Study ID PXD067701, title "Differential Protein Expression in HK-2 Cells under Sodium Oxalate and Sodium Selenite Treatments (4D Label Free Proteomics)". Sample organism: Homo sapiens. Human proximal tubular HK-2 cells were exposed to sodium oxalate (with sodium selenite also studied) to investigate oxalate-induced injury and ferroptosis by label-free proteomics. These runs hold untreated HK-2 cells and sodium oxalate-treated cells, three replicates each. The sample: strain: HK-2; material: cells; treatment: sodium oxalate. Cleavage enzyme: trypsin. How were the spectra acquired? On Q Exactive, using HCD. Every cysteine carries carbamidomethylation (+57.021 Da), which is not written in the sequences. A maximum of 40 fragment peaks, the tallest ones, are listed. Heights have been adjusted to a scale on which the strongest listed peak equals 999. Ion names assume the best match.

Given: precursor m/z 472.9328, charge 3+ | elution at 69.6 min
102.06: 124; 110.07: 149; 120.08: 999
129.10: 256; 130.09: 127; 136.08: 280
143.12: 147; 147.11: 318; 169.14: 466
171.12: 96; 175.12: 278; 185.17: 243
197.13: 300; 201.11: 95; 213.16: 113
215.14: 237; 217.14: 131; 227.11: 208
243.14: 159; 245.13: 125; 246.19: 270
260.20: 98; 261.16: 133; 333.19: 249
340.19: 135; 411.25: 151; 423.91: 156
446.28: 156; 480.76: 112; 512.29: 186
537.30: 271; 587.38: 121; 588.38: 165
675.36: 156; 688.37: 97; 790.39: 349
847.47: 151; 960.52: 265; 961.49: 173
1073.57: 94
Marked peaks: 110.07 immonium H | 120.08 immonium F | 136.08 immonium Y | 175.12 y1+ | 217.14 a2+ | 245.13 b2+ | 411.25 y3+ | 480.76 y8++ | 512.29 y4+ | 537.30 y9++ | 675.36 y5+ | 790.39 y6+ | 960.52 y8+ | 1073.57 y9+
Top hit: FPVLGIDYTHVR (near certain, 99%)
Mods: none; Molecular formula: C67H101N17O17; Mass error: +14.4 ppm; Matched intensity: 43%; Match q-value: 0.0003; Species: Homo sapiens; Cleavage: one end was not made by the enzyme; Order not shown by the fragments: F1-P2, G5-I6, H10-V11